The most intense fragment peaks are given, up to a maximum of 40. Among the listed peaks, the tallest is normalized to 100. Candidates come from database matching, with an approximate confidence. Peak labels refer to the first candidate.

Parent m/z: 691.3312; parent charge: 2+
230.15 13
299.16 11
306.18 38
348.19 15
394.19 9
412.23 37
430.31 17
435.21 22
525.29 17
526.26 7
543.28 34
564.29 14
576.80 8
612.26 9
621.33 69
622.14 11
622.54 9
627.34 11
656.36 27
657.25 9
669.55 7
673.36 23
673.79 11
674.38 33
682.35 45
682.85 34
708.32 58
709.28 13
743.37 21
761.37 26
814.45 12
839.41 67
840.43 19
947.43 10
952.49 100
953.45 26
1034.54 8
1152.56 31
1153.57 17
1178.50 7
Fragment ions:
  230.15 b3
  299.16 b4-18
  348.19 y4
  412.23 b5-18
  430.31 b5
  435.21 y5
  525.29 b6-18
  526.26 b6-18 iso1
  543.28 b6
  564.29 y6
  576.80 y12^2
  612.26 y13^2
  621.33 y7
  622.14 y7 iso1
  656.36 b7-18
  657.25 b7-18 iso1
  674.38 b7
  682.35 precursor-18^2
  708.32 y8
  709.28 y8 iso1
  743.37 b8-18
  761.37 b8
  839.41 y9
  840.43 y9 iso1
  947.43 b10
  952.49 y10
  953.45 y10 iso1
  1034.54 b11
  1152.56 y12
  1153.57 y12 iso1
  1178.50 b13
Suggested sequence: SAASIIMSGESGSGK (high, 99%)
Chemical formula: C55H96N16O23S; Cleavages seen: 10 of 14; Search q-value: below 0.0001; Precursor neutral mass: 1380.648 Da; Order not shown by the fragments: S1-A2, S4-I5, G12-S13, G14-K15

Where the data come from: The specimen is from Prymnesium parvum. The proteins underwent trypsin digestion. Tandem mass spectra were obtained on Orbitrap Fusion by means of CID fragmentation. The fragment scans are low resolution (about ±0.5 m/z).